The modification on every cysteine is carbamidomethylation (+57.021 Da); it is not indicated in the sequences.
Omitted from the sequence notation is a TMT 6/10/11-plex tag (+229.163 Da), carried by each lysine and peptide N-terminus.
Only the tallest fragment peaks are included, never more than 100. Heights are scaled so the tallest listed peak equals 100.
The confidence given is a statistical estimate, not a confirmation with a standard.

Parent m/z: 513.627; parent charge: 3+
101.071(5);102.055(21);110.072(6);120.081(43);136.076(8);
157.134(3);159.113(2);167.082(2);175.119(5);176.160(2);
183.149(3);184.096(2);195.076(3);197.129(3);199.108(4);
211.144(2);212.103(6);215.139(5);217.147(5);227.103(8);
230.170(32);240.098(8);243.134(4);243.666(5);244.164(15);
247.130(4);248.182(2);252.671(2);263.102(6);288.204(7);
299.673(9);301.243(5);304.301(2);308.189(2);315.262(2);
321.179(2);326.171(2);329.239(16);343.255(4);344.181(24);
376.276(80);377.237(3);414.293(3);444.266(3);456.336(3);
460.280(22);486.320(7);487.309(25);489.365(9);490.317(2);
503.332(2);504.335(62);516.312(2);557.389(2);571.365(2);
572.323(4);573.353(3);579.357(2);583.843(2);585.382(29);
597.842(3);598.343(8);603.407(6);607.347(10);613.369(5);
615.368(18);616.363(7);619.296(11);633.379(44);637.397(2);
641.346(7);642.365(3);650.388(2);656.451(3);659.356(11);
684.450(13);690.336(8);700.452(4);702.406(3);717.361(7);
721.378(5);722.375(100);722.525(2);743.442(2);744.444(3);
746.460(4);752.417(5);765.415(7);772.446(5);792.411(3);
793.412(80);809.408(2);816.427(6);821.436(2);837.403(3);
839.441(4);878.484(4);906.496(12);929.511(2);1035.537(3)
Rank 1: VMFDALEQK 0.99
Chemical formula: C64[13C]8H117N13[15N]2O19S
Explained intensity: 62%
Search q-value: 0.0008
Residues whose order the peaks leave open: none
What each peak is: imm(Q) (101.071) | imm(E) (102.055) | imm(F) (120.081) | int. LE-CO (215.139) | intact tag (230.170) | int. LE (243.134) | y2^2 (252.671) | int. FD (263.102) | a1 (301.243) | y3-H2O^2 (308.189) | b1 (329.239) | y1 (376.276) | b2 (460.280) | y2-H2O (486.320) | y2-NH3 (487.309) | y2 (504.335) | a3 (579.357) | b3 (607.347) | y3-H2O (615.368) | y3 (633.379) | b4 (722.375) | y4 (746.460) | a5 (765.415) | b5 (793.412) | b6 (906.496) | b7 (1035.537)

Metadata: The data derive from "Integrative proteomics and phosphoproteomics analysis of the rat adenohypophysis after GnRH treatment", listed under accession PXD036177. Sample from Rattus norvegicus. Conditions of this sample: material: adenohypophysis; multiplexed conditions: negative control and GnRH (gonadorelin) treated. Proteolysis: trypsin. Mass spectrometer: Q Exactive HF. Fragmentation method: HCD.